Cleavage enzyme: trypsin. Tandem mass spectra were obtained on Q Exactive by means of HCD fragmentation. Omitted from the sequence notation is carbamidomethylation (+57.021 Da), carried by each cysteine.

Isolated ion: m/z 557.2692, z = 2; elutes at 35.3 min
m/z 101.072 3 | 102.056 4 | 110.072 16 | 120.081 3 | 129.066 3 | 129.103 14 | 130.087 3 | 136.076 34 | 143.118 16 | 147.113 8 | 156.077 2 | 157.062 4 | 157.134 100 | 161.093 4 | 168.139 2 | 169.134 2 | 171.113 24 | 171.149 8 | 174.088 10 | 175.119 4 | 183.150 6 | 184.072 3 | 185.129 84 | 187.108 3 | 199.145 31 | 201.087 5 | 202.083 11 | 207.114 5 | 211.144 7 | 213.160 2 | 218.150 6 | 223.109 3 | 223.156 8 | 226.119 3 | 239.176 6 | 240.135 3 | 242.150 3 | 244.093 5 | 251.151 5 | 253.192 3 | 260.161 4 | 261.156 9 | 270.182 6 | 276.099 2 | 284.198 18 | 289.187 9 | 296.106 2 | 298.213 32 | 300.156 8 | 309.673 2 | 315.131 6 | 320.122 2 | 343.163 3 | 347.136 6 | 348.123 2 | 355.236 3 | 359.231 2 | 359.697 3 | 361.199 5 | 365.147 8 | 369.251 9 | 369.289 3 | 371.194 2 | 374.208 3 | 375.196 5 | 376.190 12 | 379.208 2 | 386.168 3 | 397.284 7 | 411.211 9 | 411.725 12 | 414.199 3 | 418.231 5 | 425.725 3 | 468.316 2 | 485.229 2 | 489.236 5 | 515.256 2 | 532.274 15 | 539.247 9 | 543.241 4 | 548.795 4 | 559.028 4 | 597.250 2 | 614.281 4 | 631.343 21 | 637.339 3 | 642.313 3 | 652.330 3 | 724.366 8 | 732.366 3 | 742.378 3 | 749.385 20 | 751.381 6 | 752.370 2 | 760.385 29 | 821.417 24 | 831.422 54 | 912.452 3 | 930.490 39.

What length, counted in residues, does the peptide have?
It has 9 residues.

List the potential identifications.
NSYPIYDNK (high)

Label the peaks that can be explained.
y1 at 147.113; y2 at 261.156; y4 at 539.247; y5 at 652.330; y6 at 749.385; y6++ at 375.196; y7 at 912.452; b2 at 202.083; b3 at 365.147; y1-H2O at 129.103; y1-NH3 at 130.087; b2-H2O at 184.072; b3-H2O at 347.136; b3-NH3 at 348.123; a2 at 174.088; imm. Y at 136.076
Further peaks fit a co-eluting peptide: AIVAEVNEAAK [z=2] - b2 at 185.129; y2 at 218.150; b3 at 284.198; y3 at 289.187; b4 at 355.236; y4 at 418.231; y5 at 532.274; y6 at 631.343; y7 at 760.385; y8 at 831.422; y9 at 930.490